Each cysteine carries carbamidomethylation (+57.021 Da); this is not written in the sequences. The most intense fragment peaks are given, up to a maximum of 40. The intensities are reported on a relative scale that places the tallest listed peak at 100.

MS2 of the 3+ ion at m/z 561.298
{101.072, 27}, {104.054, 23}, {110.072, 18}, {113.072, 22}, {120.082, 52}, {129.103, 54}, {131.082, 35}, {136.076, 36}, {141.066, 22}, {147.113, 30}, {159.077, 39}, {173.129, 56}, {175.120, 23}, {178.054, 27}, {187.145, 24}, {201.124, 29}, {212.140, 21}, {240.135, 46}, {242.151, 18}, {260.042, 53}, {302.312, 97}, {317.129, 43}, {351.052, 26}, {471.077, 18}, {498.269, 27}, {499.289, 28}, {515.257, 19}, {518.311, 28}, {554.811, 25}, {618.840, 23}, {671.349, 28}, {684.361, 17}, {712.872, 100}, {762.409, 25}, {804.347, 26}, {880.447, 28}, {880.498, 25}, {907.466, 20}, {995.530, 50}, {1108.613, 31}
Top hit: GTVGMQLN(+0.98)GRPAPPGTK
How sure: 0.98
PTMs: deamidation on N8
Theoretical neutral mass: 1680.8617 Da
Bonds covered: 9 of 16
From protein: LSM family member 14B (LSM14B, E1BEY9)
Protein positions: 218-234
Organism: Bos taurus
Measured neutral mass: 1680.872 Da
Explained peaks: 101.072 -> Imm-Q, 104.054 -> Imm-M, 129.103 -> y1-H2O, 131.082 -> a2, 141.066 -> b2-H2O, 147.113 -> y1, 159.077 -> b2, 173.129 -> TV-CO internal, 201.124 -> TV internal, 240.135 -> b3-H2O, 242.151 -> QL internal, 317.129 -> GMQ internal, 498.269 -> y10^2+, 499.289 -> y5, 554.811 -> y11^2+, 618.840 -> y12^2+, 684.361 -> y13^2+, 712.872 -> y14^2+, 762.409 -> y15^2+, 880.498 -> y9, 995.530 -> y10, 1108.613 -> y11

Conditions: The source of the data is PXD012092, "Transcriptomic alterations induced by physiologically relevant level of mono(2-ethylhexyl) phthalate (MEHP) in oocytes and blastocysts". Sample source (organism): Bos taurus. The sample: material: in vitro matured oocytes (pool of 200). Peptides were generated by digestion with trypsin. Spectra were acquired on Q Exactive.